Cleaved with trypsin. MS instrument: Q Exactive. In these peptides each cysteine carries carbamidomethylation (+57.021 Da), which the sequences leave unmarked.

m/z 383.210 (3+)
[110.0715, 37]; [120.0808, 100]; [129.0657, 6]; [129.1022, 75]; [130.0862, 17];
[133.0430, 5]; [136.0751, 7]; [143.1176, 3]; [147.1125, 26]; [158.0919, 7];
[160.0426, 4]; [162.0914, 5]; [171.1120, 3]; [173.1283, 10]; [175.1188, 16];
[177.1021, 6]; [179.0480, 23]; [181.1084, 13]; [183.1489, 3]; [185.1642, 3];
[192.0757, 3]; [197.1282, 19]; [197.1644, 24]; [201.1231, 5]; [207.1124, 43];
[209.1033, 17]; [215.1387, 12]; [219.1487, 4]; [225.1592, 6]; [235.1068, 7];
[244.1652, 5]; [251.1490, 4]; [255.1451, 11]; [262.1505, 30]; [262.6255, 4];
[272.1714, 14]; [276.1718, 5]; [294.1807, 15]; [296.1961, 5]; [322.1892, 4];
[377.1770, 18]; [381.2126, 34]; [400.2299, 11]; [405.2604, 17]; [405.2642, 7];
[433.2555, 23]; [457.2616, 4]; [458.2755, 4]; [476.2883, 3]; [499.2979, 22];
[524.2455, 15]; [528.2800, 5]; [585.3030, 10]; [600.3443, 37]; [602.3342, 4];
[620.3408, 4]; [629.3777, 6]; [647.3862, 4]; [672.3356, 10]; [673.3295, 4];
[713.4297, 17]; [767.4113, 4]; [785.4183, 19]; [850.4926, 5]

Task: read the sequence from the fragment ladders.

The 3+ precursor at m/z 383.210 corresponds to a neutral mass of 1146.608 Da.

y series, C-terminal end first, starting from the mass of water plus a proton (19.018):
y1 147.1125: +128.0947 = K
y2 294.1807: +147.0682 = F
y3 381.2126: +87.0319 = S
y4 528.2800: +147.0674 = F
y5 585.3030: +57.0230 = G
y6 672.3356: +87.0326 = S
y7 785.4183: +113.0827 = L/I
Delta (MH+ - last y): 362.20 = a gap, left open

Take a proton (1.007) as the start and read the b series from the N-terminus:
b2 235.1068: +234.0995 = tentatively A + Y, or F + S, or H + P, order unknown
b4 476.2883: +241.1815 = tentatively K + L/I, order unknown
b6 620.3408: +144.0525 = tentatively G + S, order unknown
b7 767.4113: +147.0705 = F
(MH+ - H2O) less the final b ion: 362.19 = a gap, left open

From b 235.1068, y 785.4183 and the neutral mass: 128.10 = K

So far the sequence reads {234.0995}KLSGFSFK, with masses in place of the unread parts. Leu and Ile weigh the same, so both are written L.

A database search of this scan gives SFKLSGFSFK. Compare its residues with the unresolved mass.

SF accounts for the 234.0995 gap (calc. 234.100).
The whole peptide comes to 1146.607 Da, against 1146.608 measured.

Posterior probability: 99%
Ions assigned: 120.0808 is Imm-F, 129.1022 is y(1)-H2O, 130.0862 is y(1)-NH3, 147.1125 is y(1), 207.1124 is a(2), 235.1068 is b(2), 276.1718 is y(2)-H2O, 294.1807 is y(2), 381.2126 is y(3), 457.2616 is y(8)²⁺, 458.2755 is b(4)-H2O, 476.2883 is b(4), 528.2800 is y(4), 585.3030 is y(5), 602.3342 is b(6)-H2O, 620.3408 is b(6), 672.3356 is y(6), 767.4113 is b(7), 785.4183 is y(7)